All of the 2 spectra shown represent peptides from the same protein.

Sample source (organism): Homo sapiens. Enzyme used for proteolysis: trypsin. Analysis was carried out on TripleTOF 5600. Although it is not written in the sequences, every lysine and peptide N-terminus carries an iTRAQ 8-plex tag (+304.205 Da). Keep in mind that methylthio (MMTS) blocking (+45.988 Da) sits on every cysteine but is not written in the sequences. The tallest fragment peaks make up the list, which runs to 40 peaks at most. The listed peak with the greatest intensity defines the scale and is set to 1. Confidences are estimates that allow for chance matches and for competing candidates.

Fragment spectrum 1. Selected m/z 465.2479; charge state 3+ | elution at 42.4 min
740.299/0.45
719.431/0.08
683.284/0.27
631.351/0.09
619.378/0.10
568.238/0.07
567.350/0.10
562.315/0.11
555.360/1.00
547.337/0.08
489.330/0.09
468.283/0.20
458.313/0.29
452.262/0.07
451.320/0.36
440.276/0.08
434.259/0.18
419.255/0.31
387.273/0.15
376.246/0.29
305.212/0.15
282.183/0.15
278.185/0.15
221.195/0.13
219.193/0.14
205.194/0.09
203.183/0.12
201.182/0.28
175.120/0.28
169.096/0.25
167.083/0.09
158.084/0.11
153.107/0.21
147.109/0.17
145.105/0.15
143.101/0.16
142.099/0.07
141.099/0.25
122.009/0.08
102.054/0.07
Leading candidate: NCDGVPALVR (firm, 99%)
Assigned peaks: y1 (175.120), y5++ (278.185), int(PAL) (282.183), cleaved tag (305.212), y3 (387.273), b1 (419.255), y4 (458.313), y5 (555.360), b3 (683.284), b4 (740.299)

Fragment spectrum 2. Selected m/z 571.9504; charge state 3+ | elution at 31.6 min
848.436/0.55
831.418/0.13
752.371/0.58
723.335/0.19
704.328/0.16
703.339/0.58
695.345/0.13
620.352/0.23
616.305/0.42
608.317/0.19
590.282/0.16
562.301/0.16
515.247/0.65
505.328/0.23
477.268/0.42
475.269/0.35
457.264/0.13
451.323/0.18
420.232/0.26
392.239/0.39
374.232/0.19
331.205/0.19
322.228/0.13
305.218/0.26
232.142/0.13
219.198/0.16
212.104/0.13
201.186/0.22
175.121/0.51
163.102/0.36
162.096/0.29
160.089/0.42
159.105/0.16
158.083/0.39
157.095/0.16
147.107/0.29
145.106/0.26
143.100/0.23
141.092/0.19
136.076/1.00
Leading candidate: SLDNNYSTPNER (firm, 99%)
Assigned peaks: immonium Y (136.076), y1 (175.121), b1 (392.239), b2 (505.328), y5 (616.305), b3 (620.352), y6 (703.339), b5-NH3 (831.418), b5 (848.436)

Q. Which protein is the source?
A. Catenin delta-1 (CTNND1, O60716).

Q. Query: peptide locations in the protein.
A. NCDGVPALVR (449-458), SLDNNYSTPNER (899-910).

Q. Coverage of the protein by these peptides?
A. Residues covered: 22; residues in the protein: 968; coverage: 2%.